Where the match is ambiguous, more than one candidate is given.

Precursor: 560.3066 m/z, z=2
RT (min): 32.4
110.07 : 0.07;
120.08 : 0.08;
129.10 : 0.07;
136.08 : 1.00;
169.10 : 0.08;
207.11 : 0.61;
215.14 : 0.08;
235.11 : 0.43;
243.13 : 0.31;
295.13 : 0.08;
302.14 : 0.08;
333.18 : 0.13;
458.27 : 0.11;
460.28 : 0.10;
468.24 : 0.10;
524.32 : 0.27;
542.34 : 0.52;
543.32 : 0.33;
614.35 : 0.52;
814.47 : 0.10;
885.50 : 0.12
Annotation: 333.18 [y(3)]; 614.35 [y(6)]; 814.47 [y(8)]; 885.50 [y(9)]; 235.11 [b(2)]; 129.10 [y(1)-H2O]; 207.11 [a(2)]; 169.10 [int. PA]; 468.24 [int. PALAD]; 136.08 [immonium Y]
Match: YAASLPALADK - 0.85; none of these - 0.15
PTMs: none; Molecular formula: C51H82N12O16; Intensity explained: 61%; Bond coverage: 4 of 10; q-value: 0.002; Source protein: Transglycosylase SLT domain-containing protein (AFUA_6G04690, Q4WDG7); Precursor neutral mass: 1118.599 Da

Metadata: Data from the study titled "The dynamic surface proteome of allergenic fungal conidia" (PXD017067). Peptides were generated by digestion with trypsin. Note that the instrument was Q Exactive.